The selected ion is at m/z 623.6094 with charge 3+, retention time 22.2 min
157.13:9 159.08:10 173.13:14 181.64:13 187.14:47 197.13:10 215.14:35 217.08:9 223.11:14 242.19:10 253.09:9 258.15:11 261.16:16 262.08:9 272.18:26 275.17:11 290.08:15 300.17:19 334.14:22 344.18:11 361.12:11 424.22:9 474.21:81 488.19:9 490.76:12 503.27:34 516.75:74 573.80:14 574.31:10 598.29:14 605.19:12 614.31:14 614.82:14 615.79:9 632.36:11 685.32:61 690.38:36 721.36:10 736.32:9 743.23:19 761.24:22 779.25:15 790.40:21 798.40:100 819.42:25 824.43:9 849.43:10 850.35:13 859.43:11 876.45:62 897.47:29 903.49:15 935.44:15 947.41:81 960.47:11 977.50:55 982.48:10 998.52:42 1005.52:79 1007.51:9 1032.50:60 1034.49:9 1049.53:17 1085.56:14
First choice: C(cam)EADESSITGESNTIQK
Assignment confidence: 0.99
Modifications: carbamidomethylation on C1; Precursor error: -2.2 ppm; Matched intensity: 19%; Bond coverage: 9 of 16; Protein: Calcium-transporting ATPase 2 (PMC1, P38929); Position in protein: 235-251; Protein's organism: Saccharomyces cerevisiae; Observed mass: 1867.806 Da
Peak labels: 275.17 y2, 690.38 y6, 819.42 y7, 876.45 y8, 977.50 y9, 290.08 b2, 361.12 b3, 605.19 b5, 779.25 b7, 258.15 y2-17, 960.47 y9-17, 761.24 b7-18, 262.08 a2

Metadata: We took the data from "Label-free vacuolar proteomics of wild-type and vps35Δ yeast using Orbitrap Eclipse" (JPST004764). Sample organism: Saccharomyces cerevisiae. Experimental condition: strain: BY4741; material: isolated vacuoles; genotype: vps35 deletion; time: stationary phase. The protease used was trypsin. MS instrument: Orbitrap Eclipse | fragmentation: HCD.